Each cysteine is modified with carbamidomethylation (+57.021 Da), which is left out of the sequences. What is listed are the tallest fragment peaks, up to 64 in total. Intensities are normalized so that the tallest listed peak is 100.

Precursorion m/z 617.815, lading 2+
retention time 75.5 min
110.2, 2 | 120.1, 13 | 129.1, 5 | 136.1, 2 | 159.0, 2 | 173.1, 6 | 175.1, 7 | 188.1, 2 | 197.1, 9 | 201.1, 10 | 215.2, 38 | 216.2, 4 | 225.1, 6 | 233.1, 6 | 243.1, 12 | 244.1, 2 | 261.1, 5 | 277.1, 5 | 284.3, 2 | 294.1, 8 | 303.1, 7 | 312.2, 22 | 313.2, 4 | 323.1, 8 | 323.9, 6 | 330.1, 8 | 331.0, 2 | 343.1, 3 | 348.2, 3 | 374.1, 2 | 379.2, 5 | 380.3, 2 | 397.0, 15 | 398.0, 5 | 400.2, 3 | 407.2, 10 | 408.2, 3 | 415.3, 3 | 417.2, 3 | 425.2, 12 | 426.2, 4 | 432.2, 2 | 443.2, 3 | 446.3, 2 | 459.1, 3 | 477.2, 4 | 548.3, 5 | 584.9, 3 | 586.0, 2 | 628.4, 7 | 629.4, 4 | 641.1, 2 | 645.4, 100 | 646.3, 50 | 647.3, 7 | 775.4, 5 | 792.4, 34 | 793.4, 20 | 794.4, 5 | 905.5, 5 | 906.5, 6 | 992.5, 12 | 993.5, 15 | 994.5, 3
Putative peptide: EISLFPMNQR 99%
Modified residues: none
Molecular formula: C54H87N15O16S
Theoretical neutral mass: 1233.6176 Da
Share of listed intensity explained: 68%
Cleavages seen: 8 of 9
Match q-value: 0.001
Assignments:
110.2, 2 "n/a" | 120.1, 13 "imm(F)" | 129.1, 5 "n/a" | 136.1, 2 "n/a" | 159.0, 2 "n/a" | 173.1, 6 "n/a" | 175.1, 7 "y1" | 188.1, 2 "n/a" | 197.1, 9 "n/a" | 201.1, 10 "n/a" | 215.2, 38 "a2" | 216.2, 4 "n/a" | 225.1, 6 "b2-18" | 233.1, 6 "n/a" | 243.1, 12 "b2" | 244.1, 2 "n/a" | 261.1, 5 "n/a" | 277.1, 5 "n/a" | 284.3, 2 "n/a" | 294.1, 8 "n/a" | 303.1, 7 "y2" | 312.2, 22 "b3-18" | 313.2, 4 "n/a" | 323.1, 8 "y5^2" | 323.9, 6 "n/a" | 330.1, 8 "b3" | 331.0, 2 "n/a" | 343.1, 3 "n/a" | 348.2, 3 "n/a" | 374.1, 2 "n/a" | 379.2, 5 "n/a" | 380.3, 2 "n/a" | 397.0, 15 "y6^2" | 398.0, 5 "n/a" | 400.2, 3 "y3-17" | 407.2, 10 "n/a" | 408.2, 3 "n/a" | 415.3, 3 "a4" | 417.2, 3 "y3" | 425.2, 12 "b4-18" | 426.2, 4 "n/a" | 432.2, 2 "n/a" | 443.2, 3 "b4" | 446.3, 2 "n/a" | 459.1, 3 "n/a" | 477.2, 4 "n/a" | 548.3, 5 "y4" | 584.9, 3 "n/a" | 586.0, 2 "n/a" | 628.4, 7 "n/a" | 629.4, 4 "n/a" | 641.1, 2 "n/a" | 645.4, 100 "y5" | 646.3, 50 "y5 iso1" | 647.3, 7 "n/a" | 775.4, 5 "y6-17" | 792.4, 34 "y6" | 793.4, 20 "y6 iso1" | 794.4, 5 "n/a" | 905.5, 5 "y7" | 906.5, 6 "n/a" | 992.5, 12 "y8" | 993.5, 15 "n/a" | 994.5, 3 "n/a"

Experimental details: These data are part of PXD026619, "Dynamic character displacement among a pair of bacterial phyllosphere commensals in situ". The study's record names Rhizobium sp. Leaf68 and Sphingomonas sp. Leaf257. The sample was digested using trypsin. Instrument and fragmentation method: Orbitrap Fusion, HCD. Fragments were measured at unit resolution, so match them within 0.5 m/z.